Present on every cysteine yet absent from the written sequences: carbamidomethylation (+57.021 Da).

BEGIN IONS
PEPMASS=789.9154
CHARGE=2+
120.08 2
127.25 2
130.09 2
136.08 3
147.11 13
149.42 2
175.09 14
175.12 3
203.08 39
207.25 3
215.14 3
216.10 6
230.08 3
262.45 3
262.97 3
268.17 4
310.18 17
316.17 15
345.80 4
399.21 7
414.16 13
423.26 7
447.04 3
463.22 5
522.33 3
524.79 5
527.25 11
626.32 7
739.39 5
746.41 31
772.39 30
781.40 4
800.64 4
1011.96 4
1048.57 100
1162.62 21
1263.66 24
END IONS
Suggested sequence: MALTNPSNDLVLYK [firm, 99%]
Formula: C70H115N17O22S
Mass error: +2.5 ppm
Bond coverage: 8 of 13
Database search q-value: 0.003
Protein: Vesicle-associated membrane protein/synaptobrevin-binding protein isoform X1 (LOC113494037, A0A7E5VI16)
Identified fragments: 1048.57 (y9+), 203.08 (b2+), 1263.66 (y11+), 1162.62 (y10+), 310.18 (y2+), 316.17 (b3+), 175.09 (a2+), 147.11 (y1+), 414.16 (PSND internal), 527.25 (PSNDL internal), 423.26 (y3+), 399.21 (b4-H2O+), 216.10 (TN internal), 524.79 (y9++), 781.40 (parent-NH3++), 136.08 (Y immonium), 522.33 (y4+), 230.08 (ND internal), 130.09 (y1-NH3+)

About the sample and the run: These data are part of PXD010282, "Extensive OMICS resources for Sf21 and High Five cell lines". Organisms in this study: Spodoptera frugiperda and Trichoplusia ni. Recorded for this sample: strain: High Five; material: cells; extract: tryptic peptides, high pH reversed-phase prefractionated; method: MaxQuant Andromeda peak list, HCD FTMS. Proteins were cut into peptides with trypsin. Fragments with a clear isotope pattern were recalculated as singly charged ions.